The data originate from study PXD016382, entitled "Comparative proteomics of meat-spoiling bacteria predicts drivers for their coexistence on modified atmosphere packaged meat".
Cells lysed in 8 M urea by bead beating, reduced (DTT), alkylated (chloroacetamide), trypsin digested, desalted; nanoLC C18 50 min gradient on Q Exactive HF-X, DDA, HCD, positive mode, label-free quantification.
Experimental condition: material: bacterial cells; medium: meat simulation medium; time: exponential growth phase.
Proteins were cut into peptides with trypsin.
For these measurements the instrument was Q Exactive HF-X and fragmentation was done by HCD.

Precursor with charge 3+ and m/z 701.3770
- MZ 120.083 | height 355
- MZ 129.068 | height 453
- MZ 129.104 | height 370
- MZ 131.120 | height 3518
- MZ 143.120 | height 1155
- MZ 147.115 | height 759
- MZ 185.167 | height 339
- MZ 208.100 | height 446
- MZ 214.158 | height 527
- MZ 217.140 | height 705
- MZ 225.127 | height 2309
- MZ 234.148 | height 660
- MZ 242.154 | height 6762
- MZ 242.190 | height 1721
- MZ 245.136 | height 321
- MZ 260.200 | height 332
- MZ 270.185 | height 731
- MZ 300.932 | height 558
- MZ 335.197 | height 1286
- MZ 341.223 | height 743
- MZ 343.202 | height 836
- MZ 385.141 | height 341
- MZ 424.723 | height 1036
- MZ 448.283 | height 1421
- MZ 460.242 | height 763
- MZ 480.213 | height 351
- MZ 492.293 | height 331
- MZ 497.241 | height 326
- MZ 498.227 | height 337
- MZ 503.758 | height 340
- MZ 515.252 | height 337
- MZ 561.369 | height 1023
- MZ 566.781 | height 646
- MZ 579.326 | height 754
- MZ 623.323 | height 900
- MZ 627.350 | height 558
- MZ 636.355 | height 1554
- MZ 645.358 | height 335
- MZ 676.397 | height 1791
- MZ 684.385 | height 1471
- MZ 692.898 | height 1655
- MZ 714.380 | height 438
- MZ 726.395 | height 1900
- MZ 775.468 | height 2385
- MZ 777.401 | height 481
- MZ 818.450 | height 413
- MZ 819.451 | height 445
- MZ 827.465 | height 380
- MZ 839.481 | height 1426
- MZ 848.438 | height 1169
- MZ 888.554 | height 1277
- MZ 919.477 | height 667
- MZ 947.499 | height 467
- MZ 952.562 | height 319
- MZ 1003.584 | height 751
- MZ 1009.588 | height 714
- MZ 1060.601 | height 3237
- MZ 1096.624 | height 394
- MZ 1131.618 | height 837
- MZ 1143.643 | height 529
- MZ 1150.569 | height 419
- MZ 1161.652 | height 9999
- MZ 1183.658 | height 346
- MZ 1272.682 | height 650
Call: SIGHIDPGAASSGLLFSTMLK, 0.90
Modifications: none; Calculated mass: 2101.0878 Da; Share of listed intensity explained: 23%; Bond coverage: 13 of 20; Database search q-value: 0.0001; Protein match: phosphoenolpyruvate--glycerone phosphotransferase (dhaL, A0A1D2KTQ8); Residues: 172-192; Precursor neutral mass: 2101.109 Da; Order not fixed by the main ion series: S1-D6, P7-G8, T18-M19
Annotation: {"120.083": "F immonium", "129.104": "y1-18", "147.115": "y1", "242.190": "y2-18", "260.200": "y2", "424.723": "b9^2+", "460.242": "b10^2+", "492.293": "y4", "503.758": "b11^2+", "566.781": "b13-18^2+", "579.326": "y5", "623.323": "b6", "726.395": "y6", "777.401": "b8", "839.481": "y7", "848.438": "b9", "919.477": "b10", "952.562": "y8", "1009.588": "y9", "1096.624": "y10", "1150.569": "b13", "1183.658": "y11"}
Probable co-eluting peptide: LQTGDIVDILTSK (2+), giving y2 234.148, b2 242.154, y3 335.197, b3 343.202, y4 448.283, b5 515.252, y5 561.369, y6 676.397, y7 775.468, y8 888.554, y9 1003.584, y10 1060.601, y11 1161.652